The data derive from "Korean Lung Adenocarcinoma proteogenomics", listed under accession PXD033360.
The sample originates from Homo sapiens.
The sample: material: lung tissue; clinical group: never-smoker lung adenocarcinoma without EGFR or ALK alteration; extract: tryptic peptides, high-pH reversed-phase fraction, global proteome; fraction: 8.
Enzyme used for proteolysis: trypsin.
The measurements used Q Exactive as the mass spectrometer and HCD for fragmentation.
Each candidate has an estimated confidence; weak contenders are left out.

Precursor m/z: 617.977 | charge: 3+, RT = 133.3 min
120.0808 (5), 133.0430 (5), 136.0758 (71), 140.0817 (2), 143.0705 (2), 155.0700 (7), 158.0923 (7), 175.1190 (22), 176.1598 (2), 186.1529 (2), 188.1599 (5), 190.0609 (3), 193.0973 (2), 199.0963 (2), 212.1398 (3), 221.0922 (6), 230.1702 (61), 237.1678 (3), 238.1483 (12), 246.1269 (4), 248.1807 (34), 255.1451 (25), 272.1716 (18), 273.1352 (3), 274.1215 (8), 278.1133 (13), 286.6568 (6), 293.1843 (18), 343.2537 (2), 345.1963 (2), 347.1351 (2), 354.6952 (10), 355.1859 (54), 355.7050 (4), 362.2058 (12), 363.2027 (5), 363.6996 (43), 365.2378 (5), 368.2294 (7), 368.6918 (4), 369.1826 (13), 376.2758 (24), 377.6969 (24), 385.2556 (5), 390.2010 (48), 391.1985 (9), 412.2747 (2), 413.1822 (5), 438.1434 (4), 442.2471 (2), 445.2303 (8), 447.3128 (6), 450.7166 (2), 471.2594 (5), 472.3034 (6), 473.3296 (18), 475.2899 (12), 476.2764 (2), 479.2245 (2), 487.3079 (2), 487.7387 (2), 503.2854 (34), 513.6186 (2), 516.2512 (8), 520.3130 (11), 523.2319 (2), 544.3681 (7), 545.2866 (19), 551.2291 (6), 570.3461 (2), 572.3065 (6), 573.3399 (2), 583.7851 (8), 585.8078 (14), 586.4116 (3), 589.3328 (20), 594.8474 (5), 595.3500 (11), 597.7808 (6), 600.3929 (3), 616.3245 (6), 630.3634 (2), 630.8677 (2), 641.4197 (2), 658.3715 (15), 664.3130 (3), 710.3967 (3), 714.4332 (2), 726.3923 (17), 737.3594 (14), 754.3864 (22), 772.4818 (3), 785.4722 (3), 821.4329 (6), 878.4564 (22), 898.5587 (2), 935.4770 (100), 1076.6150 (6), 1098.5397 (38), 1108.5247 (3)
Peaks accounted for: y8 = 935.4770, imm(Y) = 136.0758, intact tag = 230.1702, b1 = 390.2010, y9 = 1098.5397, b2 = 503.2854, y2-NH3 = 255.1451, b4^2 = 377.6969, b4 = 754.3864, y1 = 175.1190, y7 = 878.4564, a3 = 589.3328, y4 = 545.2866, y2 = 272.1716, a4 = 726.3923, y5 = 658.3715, b4-NH3 = 737.3594, internal YGG = 278.1133, b4-NH3^2 = 369.1826, a2 = 475.2899, a1 = 362.2058, internal GGYL = 391.1985, internal LC[Carbamidomethyl] = 274.1215, b7^2 = 516.2512, y1-NH3 = 158.0923, y3-NH3 = 368.2294, b8^2 = 597.7808, internal YG = 221.0922, y6 = 821.4329, imm(C(cam)) = 133.0430, y3 = 385.2556, internal LC[Carbamidomethyl]-CO = 246.1269, b4-H2O^2 = 368.6918, b6^2 = 487.7387, b6-NH3^2 = 479.2245, internal YG-CO = 193.0973, b5-NH3^2 = 450.7166
Assignment: [TMT6plex]-C[Carbamidomethyl]INHYGGYLC[Carbamidomethyl]LPR (99%)
Modifications: a TMT 6/10/11-plex tag on the N-terminus, carbamidomethylation on C1 and carbamidomethylation on C10 | Elemental formula: C79[13C]4H127N22[15N]O21S2 | Theoretical neutral mass: 1850.9123 Da | Bond coverage: 11 of 12 | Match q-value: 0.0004 | Protein match: EGF-containing fibulin-like extracellular matrix protein 2 (EFEMP2, O95967) | Protein's organism: Homo sapiens | Measured neutral mass: 1850.909 Da